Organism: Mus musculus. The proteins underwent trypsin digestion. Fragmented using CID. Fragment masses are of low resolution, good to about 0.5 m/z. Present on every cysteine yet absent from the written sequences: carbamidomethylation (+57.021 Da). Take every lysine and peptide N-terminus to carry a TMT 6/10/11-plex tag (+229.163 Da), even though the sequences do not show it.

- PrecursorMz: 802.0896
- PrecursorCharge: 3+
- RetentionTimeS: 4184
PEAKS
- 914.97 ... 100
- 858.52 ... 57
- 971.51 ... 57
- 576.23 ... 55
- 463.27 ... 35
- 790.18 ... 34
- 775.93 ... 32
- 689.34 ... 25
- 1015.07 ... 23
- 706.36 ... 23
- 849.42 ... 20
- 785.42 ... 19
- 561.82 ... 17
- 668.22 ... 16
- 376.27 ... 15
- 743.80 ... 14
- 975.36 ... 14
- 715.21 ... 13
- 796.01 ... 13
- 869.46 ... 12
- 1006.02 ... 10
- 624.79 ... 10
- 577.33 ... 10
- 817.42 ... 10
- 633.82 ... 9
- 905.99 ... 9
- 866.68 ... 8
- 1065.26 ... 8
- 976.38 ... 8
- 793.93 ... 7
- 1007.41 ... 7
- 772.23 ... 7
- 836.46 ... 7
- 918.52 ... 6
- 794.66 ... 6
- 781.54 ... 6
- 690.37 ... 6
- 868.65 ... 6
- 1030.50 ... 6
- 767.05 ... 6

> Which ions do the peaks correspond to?
914.97: b14²⁺ | 858.52: b13²⁺ | 971.51: b15²⁺ | 576.23: y3 | 463.27: y2 | 689.34: y4 | 1015.07: b16²⁺ | 706.36: b10-H2O²⁺ | 849.42: b13-H2O²⁺ | 785.42: b12-H2O²⁺ | 561.82: b7²⁺ | 668.22: b3 | 376.27: y1 | 743.80: b11²⁺ | 975.36: y7 | 715.21: b10²⁺ | 796.01: precursor-H2O³⁺ | 869.46: y14²⁺ | 1006.02: b16-H2O²⁺ | 624.79: b9-H2O²⁺ | 577.33: y3 iso1 | 817.42: y5 | 633.82: b9²⁺ | 905.99: b14-H2O²⁺ | 976.38: y7 iso1 | 1007.41: b6 | 918.52: y6 | 794.66: b12²⁺ | 690.37: y4 iso1 | 1030.50: y16²⁺

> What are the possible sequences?
DWHPLEDGSYGTQIISK
Confidence: secure, 99%
Next best: none found

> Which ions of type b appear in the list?
b3, b6, b7, b9, b10, b11, b12, b13, b14, b15 and b16.

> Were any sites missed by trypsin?
The peptide contains none.